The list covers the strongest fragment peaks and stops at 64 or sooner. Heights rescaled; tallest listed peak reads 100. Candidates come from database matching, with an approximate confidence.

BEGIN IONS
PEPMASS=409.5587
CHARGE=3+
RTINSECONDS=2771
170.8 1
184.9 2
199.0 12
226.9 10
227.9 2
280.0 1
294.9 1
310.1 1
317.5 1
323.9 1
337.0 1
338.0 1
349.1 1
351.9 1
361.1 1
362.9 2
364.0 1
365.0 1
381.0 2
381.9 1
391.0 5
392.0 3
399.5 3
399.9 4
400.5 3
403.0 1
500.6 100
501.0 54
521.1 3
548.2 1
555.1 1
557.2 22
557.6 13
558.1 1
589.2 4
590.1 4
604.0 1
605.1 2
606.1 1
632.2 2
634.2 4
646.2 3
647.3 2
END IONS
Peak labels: 199.0 (a2+) | 226.9 (b2+) | 500.6 (y9++) | 557.2 (y10++)
Sequences that fit:
  ILGQIFGHEGR | 0.80
Precursor neutral mass: 1225.654 Da

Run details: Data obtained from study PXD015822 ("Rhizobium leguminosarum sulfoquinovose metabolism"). The biological material was derived from Rhizobium cf. leguminosarum. Sample conditions: material: whole cell lysate; treatment: sulfoquinovose. Proteins were subjected to digestion with trypsin. Setup: LTQ Orbitrap Elite, CID. Expect fragment mass errors of up to 0.5 m/z.